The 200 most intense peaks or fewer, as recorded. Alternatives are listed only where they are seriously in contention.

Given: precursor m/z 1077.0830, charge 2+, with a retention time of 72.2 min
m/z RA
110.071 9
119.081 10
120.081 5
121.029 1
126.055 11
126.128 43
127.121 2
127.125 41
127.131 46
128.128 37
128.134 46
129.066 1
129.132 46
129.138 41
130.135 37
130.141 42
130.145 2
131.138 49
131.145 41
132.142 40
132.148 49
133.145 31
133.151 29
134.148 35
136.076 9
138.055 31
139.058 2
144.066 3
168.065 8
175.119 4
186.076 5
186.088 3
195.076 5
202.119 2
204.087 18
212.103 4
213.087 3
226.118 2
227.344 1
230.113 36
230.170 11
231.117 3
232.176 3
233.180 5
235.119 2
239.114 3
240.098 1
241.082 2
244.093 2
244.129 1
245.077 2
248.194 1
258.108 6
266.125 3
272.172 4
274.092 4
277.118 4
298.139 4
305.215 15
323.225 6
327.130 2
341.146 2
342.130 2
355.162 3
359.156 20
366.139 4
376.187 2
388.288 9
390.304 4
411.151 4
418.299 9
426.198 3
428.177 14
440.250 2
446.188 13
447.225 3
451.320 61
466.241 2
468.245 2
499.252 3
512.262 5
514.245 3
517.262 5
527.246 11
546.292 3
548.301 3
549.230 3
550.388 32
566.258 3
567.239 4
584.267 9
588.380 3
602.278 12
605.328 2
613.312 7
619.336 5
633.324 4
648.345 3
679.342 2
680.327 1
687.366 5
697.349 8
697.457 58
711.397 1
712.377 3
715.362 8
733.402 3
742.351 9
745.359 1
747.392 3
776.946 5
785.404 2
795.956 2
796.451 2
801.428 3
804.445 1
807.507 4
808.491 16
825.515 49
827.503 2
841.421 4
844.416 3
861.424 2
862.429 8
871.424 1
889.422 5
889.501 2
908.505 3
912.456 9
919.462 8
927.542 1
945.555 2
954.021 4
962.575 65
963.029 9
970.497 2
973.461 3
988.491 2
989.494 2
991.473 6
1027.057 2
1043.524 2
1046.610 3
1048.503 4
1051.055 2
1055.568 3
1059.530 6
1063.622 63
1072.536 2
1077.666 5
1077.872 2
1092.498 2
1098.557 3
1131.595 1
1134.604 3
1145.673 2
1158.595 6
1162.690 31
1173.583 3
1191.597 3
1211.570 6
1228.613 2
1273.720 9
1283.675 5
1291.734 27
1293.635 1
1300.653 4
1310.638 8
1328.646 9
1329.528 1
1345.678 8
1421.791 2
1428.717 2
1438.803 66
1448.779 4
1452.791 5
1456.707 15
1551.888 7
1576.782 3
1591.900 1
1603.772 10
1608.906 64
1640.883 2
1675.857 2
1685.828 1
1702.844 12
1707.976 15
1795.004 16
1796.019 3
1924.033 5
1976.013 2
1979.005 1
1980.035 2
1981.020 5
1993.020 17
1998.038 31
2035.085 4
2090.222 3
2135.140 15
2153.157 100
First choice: TQESVGIFEVTHQFVK[TMTpro]
Confidence: confident
Elemental formula: C92[13C]7H154N22[15N]2O29; Calculated monoisotopic mass: 2152.1489 Da; Precursor mass error: +1.2 ppm; Intensity explained: 77%; Residues the ladder does not order: T1-Q2
Fragment ions:
2153.157: parent
1438.803: y9
962.575: y5
1608.906: y11
1063.622: y6
451.320: y1
697.457: y3
825.515: y4
131.138: reporter ion
132.148: reporter ion
128.134: reporter ion
129.132: reporter ion
127.131: reporter ion
126.128: reporter ion
130.141: reporter ion
129.138: reporter ion
131.145: reporter ion
127.125: reporter ion
132.142: reporter ion
130.135: reporter ion
128.128: reporter ion
230.113: b2
134.148: reporter ion
550.388: y2
1162.690: y7
133.145: reporter ion
133.151: reporter ion
1291.734: y8
359.156: b3
808.491: y4-NH3
1795.004: y13
1456.707: b13
1707.976: y12
305.215: cleaved tag
428.177: b4-H2O
446.188: b4
602.278: b6
1702.844: b15
527.246: b5-H2O
1603.772: b14
110.071: imm(H)
584.267: b6-H2O
1273.720: y8-H2O
1328.646: b12
697.349: b7-H2O
715.362: b7
862.429: b8
1310.638: b12-H2O
1551.888: y10
258.108: internal QE
991.473: b9
1924.033: y14
120.081: imm(F)
687.366: a7
512.262: internal HQFV
277.118: internal FE
1300.653: a12
954.021: y14-NH3++
807.507: y4-H2O
2035.085: y15-NH3
212.103: b2-H2O
231.117: b2 isotope
844.416: b8-H2O
239.114: internal TH
266.125: internal HQ
1191.597: b11
1796.019: y13 isotope
1173.583: b11-H2O
514.245: internal THQF
213.087: b2-NH3
447.225: internal GIFE
973.461: b9-H2O
342.130: b3-NH3
376.187: internal FEV
796.451: y11-NH3++
466.241: internal VTHQ
1428.717: a13
341.146: b3-H2O
889.501: y13-NH3++
1072.536: b10-H2O
202.119: a2
226.118: internal SVG-H2O
945.555: y5-NH3
1145.673: y7-NH3
127.121: reporter ion
795.956: y11-H2O++
130.145: reporter ion
244.129: internal SVG
1685.828: b15-NH3
240.098: internal QE-H2O
711.397: y9-NH3++

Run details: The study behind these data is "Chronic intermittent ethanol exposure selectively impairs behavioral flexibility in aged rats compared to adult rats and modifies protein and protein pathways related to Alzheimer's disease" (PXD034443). Sample source (organism): Rattus norvegicus. Experimental condition: material: hippocampus; time: young adult (8 weeks old at start); tmt mix: ethanol gavage and water gavage rats; fraction: 24. Digestion enzyme: trypsin. Instrument: Q Exactive HF.